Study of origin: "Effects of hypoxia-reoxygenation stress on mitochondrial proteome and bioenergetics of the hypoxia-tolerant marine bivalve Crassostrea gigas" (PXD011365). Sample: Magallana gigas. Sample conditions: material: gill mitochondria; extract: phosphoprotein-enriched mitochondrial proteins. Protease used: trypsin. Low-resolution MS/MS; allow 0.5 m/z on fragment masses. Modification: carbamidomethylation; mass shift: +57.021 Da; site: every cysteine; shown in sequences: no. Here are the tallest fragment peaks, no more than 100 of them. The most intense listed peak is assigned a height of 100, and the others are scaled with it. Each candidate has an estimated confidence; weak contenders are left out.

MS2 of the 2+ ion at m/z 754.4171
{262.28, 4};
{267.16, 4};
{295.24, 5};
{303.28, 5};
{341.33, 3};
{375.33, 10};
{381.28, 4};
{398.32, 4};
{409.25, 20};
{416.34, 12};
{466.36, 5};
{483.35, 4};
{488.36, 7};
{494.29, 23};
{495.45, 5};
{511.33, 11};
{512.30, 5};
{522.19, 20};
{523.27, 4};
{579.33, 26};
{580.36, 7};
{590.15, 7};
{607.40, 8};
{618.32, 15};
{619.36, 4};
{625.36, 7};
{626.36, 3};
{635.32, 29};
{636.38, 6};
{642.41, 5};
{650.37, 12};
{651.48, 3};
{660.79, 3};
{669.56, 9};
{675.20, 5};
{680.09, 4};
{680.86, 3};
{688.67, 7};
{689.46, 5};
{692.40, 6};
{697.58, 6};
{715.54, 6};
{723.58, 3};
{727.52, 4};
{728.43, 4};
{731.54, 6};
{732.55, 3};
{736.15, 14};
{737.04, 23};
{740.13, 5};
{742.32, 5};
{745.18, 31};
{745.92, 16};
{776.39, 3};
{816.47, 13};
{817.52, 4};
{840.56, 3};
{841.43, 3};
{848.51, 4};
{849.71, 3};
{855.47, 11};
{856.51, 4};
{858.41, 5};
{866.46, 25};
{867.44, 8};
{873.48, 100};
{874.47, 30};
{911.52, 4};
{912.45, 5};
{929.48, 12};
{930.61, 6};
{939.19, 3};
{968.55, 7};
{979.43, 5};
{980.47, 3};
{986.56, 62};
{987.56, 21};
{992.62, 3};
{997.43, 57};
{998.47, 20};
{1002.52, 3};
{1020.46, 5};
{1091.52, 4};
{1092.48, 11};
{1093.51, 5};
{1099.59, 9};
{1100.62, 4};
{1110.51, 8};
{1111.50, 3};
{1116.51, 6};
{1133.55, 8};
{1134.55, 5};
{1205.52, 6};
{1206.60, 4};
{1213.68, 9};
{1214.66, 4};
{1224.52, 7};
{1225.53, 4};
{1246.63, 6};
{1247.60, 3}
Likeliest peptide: MYNILGTNLIIDK, probability 0.90
Modifications: none | Chemical formula: C68H114N16O20S | Monoisotopic mass: 1506.8116 Da | Share of listed intensity explained: 48% | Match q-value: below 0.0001
Annotated peaks: 873.48: y8+; 986.56: y9+; 745.18: precursor-H2O++; 874.47: y8+ 13C; 635.32: b5+; 494.29: a4+ or y9++; 987.56: y9+ 13C; 522.19: b4+; 618.32: b5-NH3+; 816.47: y7+; 855.47: y8-H2O+; 375.33: y3+; 1099.59: y10+; 1213.68: y11+; 1133.55: b10+; 488.36: y4+; 968.55: y9-H2O+; 1246.63: b11+; 636.38: b5+ 13C; 692.40: b6+; 1116.51: b10-NH3+; 1020.46: b9+; 295.24: b2+; 1134.55: b10+ 13C; 1214.66: y11+ 13C; 1100.62: y10+ 13C; 817.52: y7+ 13C; 619.36: b5-NH3+ 13C; 523.27: b4+ 13C; 267.16: a2+; 776.39: b7-NH3+; 1002.52: b9-H2O+; 1247.60: b11+ 13C